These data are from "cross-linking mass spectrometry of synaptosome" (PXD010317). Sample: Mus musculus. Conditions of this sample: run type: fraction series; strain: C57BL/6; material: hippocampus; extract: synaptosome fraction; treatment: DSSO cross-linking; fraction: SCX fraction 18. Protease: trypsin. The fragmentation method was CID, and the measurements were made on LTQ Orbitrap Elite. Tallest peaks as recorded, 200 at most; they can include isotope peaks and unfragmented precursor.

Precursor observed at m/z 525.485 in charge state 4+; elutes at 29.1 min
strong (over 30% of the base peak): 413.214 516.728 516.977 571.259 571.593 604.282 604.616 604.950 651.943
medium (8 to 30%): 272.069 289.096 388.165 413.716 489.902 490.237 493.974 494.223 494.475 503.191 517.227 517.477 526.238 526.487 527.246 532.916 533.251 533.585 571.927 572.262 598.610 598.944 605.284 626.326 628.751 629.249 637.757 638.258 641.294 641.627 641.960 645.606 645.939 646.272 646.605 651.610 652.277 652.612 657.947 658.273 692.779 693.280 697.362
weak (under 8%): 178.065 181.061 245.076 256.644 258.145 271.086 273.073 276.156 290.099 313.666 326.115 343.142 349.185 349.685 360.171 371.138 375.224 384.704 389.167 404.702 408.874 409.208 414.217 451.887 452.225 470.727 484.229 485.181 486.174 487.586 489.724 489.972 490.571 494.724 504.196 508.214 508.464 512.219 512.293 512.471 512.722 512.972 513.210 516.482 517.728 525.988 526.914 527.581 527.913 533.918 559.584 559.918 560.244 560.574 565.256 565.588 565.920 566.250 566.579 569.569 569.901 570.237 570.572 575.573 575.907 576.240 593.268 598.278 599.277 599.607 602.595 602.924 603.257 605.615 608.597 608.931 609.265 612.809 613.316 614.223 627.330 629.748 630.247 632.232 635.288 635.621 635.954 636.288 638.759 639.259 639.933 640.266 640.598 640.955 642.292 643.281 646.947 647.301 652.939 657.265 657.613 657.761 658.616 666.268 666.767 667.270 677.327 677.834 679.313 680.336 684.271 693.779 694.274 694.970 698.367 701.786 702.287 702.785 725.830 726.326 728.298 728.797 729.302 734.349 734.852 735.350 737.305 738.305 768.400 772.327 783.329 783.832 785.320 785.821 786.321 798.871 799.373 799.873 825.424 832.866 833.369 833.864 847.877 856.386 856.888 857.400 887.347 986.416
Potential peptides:
1) C[+57.0215]QVDENERQN[+0.9840]GAANHVEK	high
Intensity explained: 64% | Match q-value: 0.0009 | Source protein: Sodium/potassium/calcium exchanger 2 (Slc24a2, Q8BUN9) | Residues: 395-412 | Protein's organism: Mus musculus | Measured neutral mass: 2097.911 Da | Residues the ladder does not order: C1-Q2, R8-Q9
Peaks accounted for: 245.08: internal DE, 256.64: y4^2, 258.15: y2-H2O, 271.09: b2-H2O, 272.07: b2-NH3, 273.07: b2-NH3 13C, 276.16: y2, 289.10: b2, 290.10: b2 13C, 313.67: y5^2, 349.19: y6^2, 349.69: y6^2 13C, 360.17: a3, 371.14: b3-NH3, 375.22: y3, 384.70: y7^2, 388.17: b3, 389.17: b3 13C, 404.70: y8-NH3^2, 408.87: y11^3, 409.21: y11^3 13C, 413.21: y8^2, 413.72: y8^2 13C, 414.22: y8^2 13C2, 451.89: y12^3, 452.23: y12^3 13C, 470.73: y9^2, 485.18: b4-H2O, 489.90: y13^3, 490.24: y13^3 13C, 490.57: y13^3 13C2, 503.19: b4, 504.20: b4 13C, 532.92: y14^3, 533.25: y14^3 13C, 533.59: y14^3 13C2, 533.92: y14^3 13C3, 571.26: y15^3, 571.59: y15^3 13C, 571.93: y15^3 13C2, 572.26: y15^3 13C3, 575.57: b15^3, 575.91: b15^3 13C, 576.24: b15^3 13C2, 604.28: y16^3, 604.62: y16^3 13C, 604.95: y16^3 13C2, 605.28: y16^3 13C3, 608.60: b16^3, 608.93: b16^3 13C, 609.27: b16^3 13C2, 612.81: y11^2, 613.32: y11^2 13C, 614.22: b5-H2O, 626.33: y5, 627.33: y5 13C, 628.75: b10-H2O^2, 629.25: b10-H2O^2 13C, 629.75: b10-H2O^2 13C2, 630.25: b10-H2O^2 13C3, 632.23: b5, 637.76: b10^2, 638.26: b10^2 13C, 638.76: b10^2 13C2, 639.26: b10^2 13C3, 651.61: b17^3, 651.94: b17^3 13C, 652.28: b17^3 13C2, 652.61: b17^3 13C3, 657.27: b11-H2O^2, 657.76: b11-H2O^2 13C, 666.27: b11^2, 666.77: b11^2 13C, 667.27: b11^2 13C2, 677.33: y12^2, 677.83: y12^2 13C, 680.34: y6-NH3, 692.78: b12-H2O^2, 693.28: b12-NH3^2, 693.78: b12-NH3^2 13C, 694.27: b12-NH3^2 13C2, 697.36: y6, 698.37: y6 13C, 701.79: b12^2, 702.29: b12^2 13C, 702.79: b12^2 13C2, 725.83: y13-NH3^2, 726.33: y13-NH3^2 13C, 728.30: b13-H2O^2, 728.80: b13-NH3^2, 729.30: b13-NH3^2 13C, 734.35: y13^2, 734.85: y13^2 13C, 735.35: y13^2 13C2, 737.31: b13^2, 768.40: y7, 785.32: b14-H2O^2, 785.82: b14-H2O^2 13C, 786.32: b14-H2O^2 13C2, 798.87: y14^2, 799.37: y14^2 13C, 799.87: y14^2 13C2, 825.42: y8, 847.88: y15-NH3^2, 856.39: y15^2, 856.89: y15^2 13C